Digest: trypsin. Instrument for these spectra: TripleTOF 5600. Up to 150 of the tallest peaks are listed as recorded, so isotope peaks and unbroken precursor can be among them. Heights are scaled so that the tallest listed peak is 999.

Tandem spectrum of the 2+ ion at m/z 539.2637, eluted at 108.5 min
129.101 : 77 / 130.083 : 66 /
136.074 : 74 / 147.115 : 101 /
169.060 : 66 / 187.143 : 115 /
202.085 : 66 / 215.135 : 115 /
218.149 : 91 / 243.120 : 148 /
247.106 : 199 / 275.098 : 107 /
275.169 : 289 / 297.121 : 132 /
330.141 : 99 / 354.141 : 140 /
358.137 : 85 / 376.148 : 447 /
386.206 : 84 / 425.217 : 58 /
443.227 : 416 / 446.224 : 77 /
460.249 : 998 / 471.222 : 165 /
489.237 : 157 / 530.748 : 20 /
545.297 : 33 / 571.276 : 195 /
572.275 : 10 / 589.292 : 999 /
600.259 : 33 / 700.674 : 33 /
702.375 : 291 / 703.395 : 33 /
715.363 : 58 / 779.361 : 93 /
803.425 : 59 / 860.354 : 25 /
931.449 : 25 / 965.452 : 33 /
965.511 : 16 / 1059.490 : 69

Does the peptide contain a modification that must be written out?
Yes. What should be reported: cyclisation to pyroglutamate on the N-terminus.

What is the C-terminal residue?
Lysine (K).

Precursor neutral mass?
Computed: 1076.513 Da. Method: (m/z − 1.00728) × 2.

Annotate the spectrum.
129.101 [y_1-H2O]; 130.083 [y_1-NH3]; 136.074 [immonium Y]; 147.115 [y_1]; 218.149 [y_2]; 247.106 [a_2]; 275.098 [b_2]; 275.169 [y_3]; 358.137 [b_3-H2O]; 376.148 [b_3]; 386.206 [y_4-NH3]; 443.227 [y_5-NH3]; 460.249 [y_5]; 471.222 [b_4-H2O]; 489.237 [b_4]; 530.748 [parent-NH3^2]; 571.276 [y_6-H2O]; 572.275 [y_6-H2O iso1]; 589.292 [y_6]; 600.259 [b_5-H2O]; 702.375 [y_7]; 803.425 [y_8]

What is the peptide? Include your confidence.
#1 [Gln->pyro-Glu]-QYTLEGQGAK (almost certain)

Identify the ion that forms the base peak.
You are looking at y_6 at m/z 589.292, which corresponds to the last 6 residues (EGQGAK), charge 1+.

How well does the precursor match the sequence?
Theoretical m/z = 539.2642, thus error = -0.9 ppm.

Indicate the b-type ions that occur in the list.
b2, b3 and b4.